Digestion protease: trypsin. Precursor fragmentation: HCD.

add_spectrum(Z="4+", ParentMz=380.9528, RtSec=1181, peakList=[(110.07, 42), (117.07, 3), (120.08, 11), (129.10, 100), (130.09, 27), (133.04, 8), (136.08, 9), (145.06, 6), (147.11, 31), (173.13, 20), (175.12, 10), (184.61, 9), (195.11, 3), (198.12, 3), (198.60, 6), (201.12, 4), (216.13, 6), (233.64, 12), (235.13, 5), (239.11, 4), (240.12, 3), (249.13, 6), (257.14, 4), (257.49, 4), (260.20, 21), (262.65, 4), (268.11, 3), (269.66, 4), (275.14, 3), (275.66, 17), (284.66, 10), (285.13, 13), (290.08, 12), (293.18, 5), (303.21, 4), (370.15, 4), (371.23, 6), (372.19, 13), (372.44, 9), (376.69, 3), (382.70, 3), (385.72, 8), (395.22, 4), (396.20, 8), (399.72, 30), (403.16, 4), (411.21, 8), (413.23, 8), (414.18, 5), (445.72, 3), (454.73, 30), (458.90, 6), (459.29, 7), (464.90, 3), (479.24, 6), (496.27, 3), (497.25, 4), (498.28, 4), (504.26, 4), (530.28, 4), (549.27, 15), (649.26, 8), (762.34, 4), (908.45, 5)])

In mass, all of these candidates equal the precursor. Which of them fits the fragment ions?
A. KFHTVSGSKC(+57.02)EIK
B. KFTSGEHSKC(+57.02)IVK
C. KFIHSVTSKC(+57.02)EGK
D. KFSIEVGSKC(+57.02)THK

A
Counting the matched b and y ions gives 12 for A, 3 for B, 5 for C and 3 for D.

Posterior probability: 0.99
Annotation: 129.10 [y1-H2O] | 110.07 [imm H] | 147.11 [y1] | 454.73 [y8++] | 130.09 [y1-NH3] | 260.20 [y2] | 173.13 [internal-TV-CO] | 549.27 [y4] | 285.13 [internal-FH] | 290.08 [internal-C(+57.02)E] | 120.08 [imm F] | 396.20 [b3-NH3] | 411.21 [y7++] | 133.04 [imm C(cam)] | 413.23 [b3] | 145.06 [internal-SG] | 249.13 [b4-NH3++] | 216.13 [internal-SK] | 198.60 [b3-NH3++] | 458.90 [b12+++] | 371.23 [y3-H2O] | 908.45 [y8] | 504.26 [y9++] | 497.25 [b4-NH3] | 403.16 [internal-C(+57.02)EI] | 201.12 [internal-TV] | 257.14 [internal-FH-CO] | 395.22 [b3-H2O] | 239.11 [internal-HT] | 464.90 [y12+++] | 376.69 [prec-NH3++++] | 496.27 [b4-H2O] | 275.14 [y4++] | 382.70 [y6++] | 445.72 [y8-H2O++] | 198.12 [internal-SK-H2O] | 117.07 [internal-SG-CO]